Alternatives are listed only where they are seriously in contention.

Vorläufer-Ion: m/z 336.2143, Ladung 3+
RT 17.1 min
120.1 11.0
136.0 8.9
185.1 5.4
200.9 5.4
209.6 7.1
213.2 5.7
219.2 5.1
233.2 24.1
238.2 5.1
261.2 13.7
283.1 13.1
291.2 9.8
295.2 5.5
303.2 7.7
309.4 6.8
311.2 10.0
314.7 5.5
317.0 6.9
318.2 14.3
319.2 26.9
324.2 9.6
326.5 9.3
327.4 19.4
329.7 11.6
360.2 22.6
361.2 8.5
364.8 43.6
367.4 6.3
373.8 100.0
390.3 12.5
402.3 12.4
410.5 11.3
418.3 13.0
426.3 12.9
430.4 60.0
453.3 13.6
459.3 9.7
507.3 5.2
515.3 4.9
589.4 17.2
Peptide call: KVVVYVATK
P(correct): 0.99
Competing matches: -
Calculated monoisotopic mass: 1005.6223 Da | Precursor mass error: -1.2 ppm | Matched intensity: 23% | Backbone bonds with an ion: 5 of 8 | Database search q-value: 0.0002 | Observed mass: 1005.621 Da | Residues the ladder does not order: K1-V2, A7-K9
Identified fragments:
* 136.0 = imm(Y)
* 209.6 = y4++
* 291.2 = y5++
* 295.2 = b5++
* 309.4 = b3-H2O
* 319.2 = y3
* 327.4 = b3
* 390.3 = y7++
* 418.3 = y4
* 426.3 = b4
* 589.4 = b5

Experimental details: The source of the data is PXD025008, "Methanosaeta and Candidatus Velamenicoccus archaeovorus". Experimental condition: run type: fraction series; organism: Methanosaeta and Candidatus Velamenicoccus archaeovorus (enrichment culture); material: cells; medium: methanogenic medium with limonene as carbon source; extract: 10 000 S pellet (10kS cells); fraction: gel slice 02. Protease for the digest: trypsin. Run on LTQ Orbitrap Velos, fragmented with CID. Low-resolution MS/MS; allow 0.5 m/z on fragment masses.